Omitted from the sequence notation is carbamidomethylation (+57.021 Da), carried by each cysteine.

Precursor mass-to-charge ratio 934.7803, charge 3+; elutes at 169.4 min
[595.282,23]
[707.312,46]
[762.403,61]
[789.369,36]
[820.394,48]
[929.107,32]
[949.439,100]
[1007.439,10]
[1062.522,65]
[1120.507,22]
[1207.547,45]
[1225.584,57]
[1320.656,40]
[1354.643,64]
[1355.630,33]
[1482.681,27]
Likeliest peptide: FESTRQEELSLQEYLELCKEDR 0.90
Mods: only the fixed ones; Molecular formula: C119H188N32O44S; Monoisotopic mass: 2801.3178 Da; Error: +0.5 ppm; Share of listed intensity explained: 69%; Backbone bonds with an ion: 8 of 21; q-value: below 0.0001; Precursor neutral mass: 2801.319 Da; Order not fixed by the main ion series: F1-E8, L9-S10, Q12-E13, C18-R22
Fragment assignments:
- b10-H2O++, 595.282
- y5, 707.312
- b13++, 789.369
- y6, 820.394
- prec-NH3+++, 929.107
- y7, 949.439
- b8, 1007.439
- y8, 1062.522
- b10, 1207.547
- y9, 1225.584
- y11, 1482.681

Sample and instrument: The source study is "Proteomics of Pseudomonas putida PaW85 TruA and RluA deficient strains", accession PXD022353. Sample from Pseudomonas putida KT2440. The protease used was trypsin. Data were collected on LTQ Orbitrap XL.